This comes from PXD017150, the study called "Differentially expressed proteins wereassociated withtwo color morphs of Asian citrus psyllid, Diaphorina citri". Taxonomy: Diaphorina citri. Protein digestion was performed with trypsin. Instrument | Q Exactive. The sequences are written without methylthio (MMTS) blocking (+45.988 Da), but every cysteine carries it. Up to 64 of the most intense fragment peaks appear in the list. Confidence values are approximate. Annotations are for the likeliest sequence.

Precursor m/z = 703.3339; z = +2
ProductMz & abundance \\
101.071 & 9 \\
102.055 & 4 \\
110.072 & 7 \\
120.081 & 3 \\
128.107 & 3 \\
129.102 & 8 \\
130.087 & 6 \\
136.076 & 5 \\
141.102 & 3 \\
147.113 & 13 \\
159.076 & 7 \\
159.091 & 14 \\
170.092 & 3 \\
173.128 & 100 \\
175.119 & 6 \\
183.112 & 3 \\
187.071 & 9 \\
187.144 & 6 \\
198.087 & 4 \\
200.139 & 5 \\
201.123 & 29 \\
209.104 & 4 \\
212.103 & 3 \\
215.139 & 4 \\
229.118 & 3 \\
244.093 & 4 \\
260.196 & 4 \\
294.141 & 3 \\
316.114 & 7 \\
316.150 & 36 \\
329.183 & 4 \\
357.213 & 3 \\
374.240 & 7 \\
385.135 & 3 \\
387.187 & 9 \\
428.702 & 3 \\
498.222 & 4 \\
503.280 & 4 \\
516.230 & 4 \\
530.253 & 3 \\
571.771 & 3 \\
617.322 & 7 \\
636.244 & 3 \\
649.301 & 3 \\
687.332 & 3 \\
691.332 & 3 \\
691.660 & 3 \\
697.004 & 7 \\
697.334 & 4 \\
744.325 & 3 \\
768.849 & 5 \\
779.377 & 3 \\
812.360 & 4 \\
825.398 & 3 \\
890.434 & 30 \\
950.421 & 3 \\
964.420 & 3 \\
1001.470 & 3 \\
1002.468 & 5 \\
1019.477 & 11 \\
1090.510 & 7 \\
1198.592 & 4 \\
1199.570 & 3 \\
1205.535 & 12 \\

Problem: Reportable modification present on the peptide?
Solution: None to report.

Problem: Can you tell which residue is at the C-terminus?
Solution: Lysine, written K.

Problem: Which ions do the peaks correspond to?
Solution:
- y1, 147.113
- y2, 260.196
- y3, 374.240
- y4, 503.280
- y5, 617.322
- y7, 890.434
- y8, 1019.477
- y9, 1090.510
- y10, 1205.535
- b2, 201.123
- b3, 316.150
- b4, 387.187
- b5, 516.230
- y1-18, 129.102
- y1-17, 130.087
- y3-17, 357.213
- y6-17, 687.332
- y8-18, 1001.470
- b2-18, 183.112
- b5-18, 498.222
- a2, 173.128
- internal DA-28, 159.076
- internal DA, 187.071
- internal LD, 229.118
- internal NE, 244.093
- internal DAE, 316.114
- imm. E, 102.055
- imm. W, 159.091

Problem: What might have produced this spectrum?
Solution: SLDAEWSNENLK
Confidence in the match: very strong